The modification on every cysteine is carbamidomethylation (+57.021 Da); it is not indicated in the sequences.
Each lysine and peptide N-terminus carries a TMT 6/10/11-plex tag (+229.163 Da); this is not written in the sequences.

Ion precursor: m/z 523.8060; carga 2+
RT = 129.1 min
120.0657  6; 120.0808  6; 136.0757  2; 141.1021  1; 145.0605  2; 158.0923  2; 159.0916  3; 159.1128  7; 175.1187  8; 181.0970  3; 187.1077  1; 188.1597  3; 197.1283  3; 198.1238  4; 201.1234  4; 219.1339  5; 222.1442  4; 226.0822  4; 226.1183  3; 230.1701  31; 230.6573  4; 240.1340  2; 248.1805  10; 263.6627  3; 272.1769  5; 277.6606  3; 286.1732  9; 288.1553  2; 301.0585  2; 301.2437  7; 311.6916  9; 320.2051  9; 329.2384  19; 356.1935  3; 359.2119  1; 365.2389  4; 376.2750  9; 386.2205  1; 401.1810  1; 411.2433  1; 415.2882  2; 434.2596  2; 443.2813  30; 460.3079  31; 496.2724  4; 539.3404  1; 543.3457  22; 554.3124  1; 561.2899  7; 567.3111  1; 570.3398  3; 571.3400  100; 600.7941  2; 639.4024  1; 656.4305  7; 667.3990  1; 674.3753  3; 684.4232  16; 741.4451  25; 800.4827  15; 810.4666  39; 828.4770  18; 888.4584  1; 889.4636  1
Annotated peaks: y1 120.0657, y2 219.1339, b1 329.2384, b2 443.2813, b3 571.3400, b4 684.4232, b5 741.4451, b6 828.4770, y2-H2O 201.1234, y3-H2O 288.1553, b3-NH3 554.3124, b4-NH3 667.3990, b6-H2O 810.4666, a1 301.2437, a2 415.2882, a3 543.3457, a4 656.4305, a6 800.4827, int GS 145.0605, int SV-CO 159.1128, int SV 187.1077, int NQI 356.1935, tag ion 230.1701
Putative peptide: VNQIGSVT [0.99]
PTMs: only the fixed ones; Calculated mass: 1045.5971 Da; Precursor mass error: +0.4 ppm; Share of listed intensity explained: 68%; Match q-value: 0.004; Neutral mass: 1045.597 Da

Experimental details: The sample is from Homo sapiens. Recorded for this sample: material: lung tissue; clinical group: never-smoker lung adenocarcinoma without EGFR or ALK alteration; extract: tryptic peptides, high-pH reversed-phase fraction, global proteome; fraction: 17. Digestion of the proteins employed trypsin. Instrument used: Q Exactive. Fragmentation used: HCD.